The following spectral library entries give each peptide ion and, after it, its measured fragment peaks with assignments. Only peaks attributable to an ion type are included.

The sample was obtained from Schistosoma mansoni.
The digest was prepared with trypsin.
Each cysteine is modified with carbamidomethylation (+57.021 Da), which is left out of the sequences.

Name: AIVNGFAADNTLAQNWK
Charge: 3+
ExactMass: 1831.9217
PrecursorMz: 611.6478
mzs: [130.09,147.11,157.13,185.13,276.13,314.15,319.14,333.19,381.21,390.18,447.24,558.27,575.30,629.30,646.33,759.41,1072.51,1231.60]
intensities: [6,15,70,50,10,13,17,18,11,7,22,15,12,8,100,42,6,5]
label: ["y1-NH3","y1","a2","b2","internal-GFA","internal-AQN","internal-NGF","y2","b4-NH3","internal-NGFA","y3","y4-NH3","y4","y5-NH3","y5","y6","y9-NH3","y11"]
Posterior probability: 0.99

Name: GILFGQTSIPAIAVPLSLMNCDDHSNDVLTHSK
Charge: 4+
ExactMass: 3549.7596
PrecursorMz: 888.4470
mzs: [268.17,280.17,282.18,284.20,298.18,333.15,353.22,371.20,403.27,411.26,431.26,434.20,452.29,472.25,585.34,684.40,786.41,804.42,899.50,913.47,917.51,1000.50,1067.59,1085.60,1092.00,1137.56,1251.71,1367.61,1527.64,1641.68,1972.84,2164.97,2182.99]
intensities: [3,5,19,34,22,3,36,28,4,9,3,4,14,23,13,8,3,8,45,5,29,13,21,26,5,13,4,4,5,22,9,16,100]
label: ["internal-AVP","internal-SIP-H2O","internal-IPA","b3","internal-SIP","internal-FGQ","internal-PAIA","y3","a4","internal-PLSL","b4","internal-FGQT","internal-PAIAV","y4","y5","y6","b8-H2O","b8","b9-H2O","y8","b9","y9","b11-H2O","b11","y19(2+)","y10","b13-H2O","y12","y13","y14","y17","y19-H2O","y19"]
Posterior probability: 0.99

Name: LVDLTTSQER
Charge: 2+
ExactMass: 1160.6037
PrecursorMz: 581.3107
mzs: [84.05,86.10,88.04,102.06,175.12,185.17,213.16,328.19,519.25,620.30,721.35,834.43,931.45,932.43,949.46,1048.53]
intensities: [4,70,4,4,21,62,18,25,11,28,52,32,7,4,100,7]
label: ["immonium E-H2O","immonium L/I","immonium D","immonium E","y1","a2","b2","b3","y4","y5","y6","y7","y8-H2O","y8-NH3","y8","y9"]
Posterior probability: 0.99

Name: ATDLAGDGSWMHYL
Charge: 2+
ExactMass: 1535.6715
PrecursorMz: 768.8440
mzs: [110.07,136.08,145.10,155.08,173.09,288.12,295.17,300.16,373.21,401.20,432.22,563.27,893.40,1065.44,1136.48,1364.59]
intensities: [39,19,18,44,25,100,11,12,22,21,76,15,27,92,66,10]
label: ["immonium H","immonium Y","a2","b2-H2O","b2","b3","y2","internal-DLA","a4","b4","y3","y4","y7","y9","y10","y12"]
Posterior probability: 0.99

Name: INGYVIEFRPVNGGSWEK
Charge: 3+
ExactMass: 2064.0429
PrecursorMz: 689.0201
mzs: [147.11,159.09,200.14,211.11,228.13,258.14,267.15,276.16,285.16,320.16,335.14,434.20,462.24,663.31,973.48,1405.69,1518.77,1617.85]
intensities: [84,100,19,31,70,55,15,29,56,28,72,28,29,14,46,48,44,24]
label: ["y1","immonium W","a2","b2-NH3","b2","y2-H2O","b3-H2O","y2","b3","internal-GYV","internal-NGY","internal-NGYV","y3","y6","y9","y12","y13","y14"]
Posterior probability: 0.99